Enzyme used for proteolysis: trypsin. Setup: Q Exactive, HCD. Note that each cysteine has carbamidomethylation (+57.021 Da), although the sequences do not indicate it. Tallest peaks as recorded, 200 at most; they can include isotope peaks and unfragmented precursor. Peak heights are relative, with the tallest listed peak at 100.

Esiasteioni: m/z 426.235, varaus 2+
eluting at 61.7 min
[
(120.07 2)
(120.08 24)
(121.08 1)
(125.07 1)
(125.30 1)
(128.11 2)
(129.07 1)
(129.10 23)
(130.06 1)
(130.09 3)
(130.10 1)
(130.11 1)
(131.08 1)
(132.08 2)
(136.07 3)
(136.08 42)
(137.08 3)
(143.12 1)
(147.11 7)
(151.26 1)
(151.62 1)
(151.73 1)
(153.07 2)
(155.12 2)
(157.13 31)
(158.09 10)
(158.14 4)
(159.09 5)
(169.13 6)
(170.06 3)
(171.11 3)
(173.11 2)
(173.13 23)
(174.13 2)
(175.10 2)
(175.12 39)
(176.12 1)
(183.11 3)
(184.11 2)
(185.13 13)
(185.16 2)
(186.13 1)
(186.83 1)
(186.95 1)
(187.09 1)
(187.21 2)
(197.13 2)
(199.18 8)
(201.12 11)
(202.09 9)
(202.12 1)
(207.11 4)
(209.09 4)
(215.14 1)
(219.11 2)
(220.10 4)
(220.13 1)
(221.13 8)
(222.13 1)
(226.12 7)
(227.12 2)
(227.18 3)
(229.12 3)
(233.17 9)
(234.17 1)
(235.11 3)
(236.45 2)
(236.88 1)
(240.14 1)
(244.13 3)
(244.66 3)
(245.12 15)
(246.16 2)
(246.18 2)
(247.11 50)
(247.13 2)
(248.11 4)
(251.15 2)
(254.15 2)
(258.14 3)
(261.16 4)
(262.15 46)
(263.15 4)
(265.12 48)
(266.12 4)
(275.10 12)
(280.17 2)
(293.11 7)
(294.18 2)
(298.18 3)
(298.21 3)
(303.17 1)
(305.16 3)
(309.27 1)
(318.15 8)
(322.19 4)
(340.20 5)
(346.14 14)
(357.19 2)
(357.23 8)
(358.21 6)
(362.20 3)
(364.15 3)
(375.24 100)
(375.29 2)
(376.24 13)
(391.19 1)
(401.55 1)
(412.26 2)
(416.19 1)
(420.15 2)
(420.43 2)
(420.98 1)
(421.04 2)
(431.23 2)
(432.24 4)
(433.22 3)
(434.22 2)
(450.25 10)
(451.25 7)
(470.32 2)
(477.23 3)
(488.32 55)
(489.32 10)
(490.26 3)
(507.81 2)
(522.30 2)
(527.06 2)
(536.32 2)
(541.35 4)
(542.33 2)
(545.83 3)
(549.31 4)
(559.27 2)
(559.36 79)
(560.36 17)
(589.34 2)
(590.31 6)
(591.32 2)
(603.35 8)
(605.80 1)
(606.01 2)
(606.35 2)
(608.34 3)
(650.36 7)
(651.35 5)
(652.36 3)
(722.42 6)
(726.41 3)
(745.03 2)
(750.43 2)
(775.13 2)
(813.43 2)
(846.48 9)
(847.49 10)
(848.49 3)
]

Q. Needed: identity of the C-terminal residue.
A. Arginine, R.

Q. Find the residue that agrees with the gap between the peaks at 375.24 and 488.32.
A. A difference of 113.08 is observed; it matches leucine or isoleucine (L/I), residue mass 113.08.

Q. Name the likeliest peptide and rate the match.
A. EYALLSR [very high, 99%]

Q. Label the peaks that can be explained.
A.
ion	m/z
y1	175.12
y2	262.15
y3	375.24
y4	488.32
y4++	244.66
y5	559.36
y6	722.42
b2	293.11
b3	364.15
b4	477.23
b5	590.31
y1-NH3	158.09
y2-NH3	245.12
y3-H2O	357.23
y3-NH3	358.21
y5-H2O	541.35
y5-NH3	542.33
b2-H2O	275.10
b3-H2O	346.14
a2	265.12
int AL-CO	157.13
int LS-CO	173.13
int LS-H2O	183.11
int AL	185.13
int LL-CO	199.18
int LS	201.12
int YA-CO	207.11
int LL	227.18
int YA	235.11
int ALL	298.21
immonium Y	136.08
immonium Y iso1	137.08
int AL-CO iso1	158.14
int LS-CO iso1	174.13
int AL iso1	186.13
y2 iso1	263.15
a2 iso1	266.12
y3 iso1	376.24
y4 iso1	489.32
y5 iso1	560.36
b5 iso1	591.32

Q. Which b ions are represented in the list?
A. b2, b3, b4 and b5.

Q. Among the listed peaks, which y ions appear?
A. y1, y2, y3, y4, y5 and y6.

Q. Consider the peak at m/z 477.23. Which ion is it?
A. m/z 477.23 is due to b4, that is, the first 4 residues (EYAL), charge 1+.

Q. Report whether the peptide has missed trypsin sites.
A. Missed cleavages: none.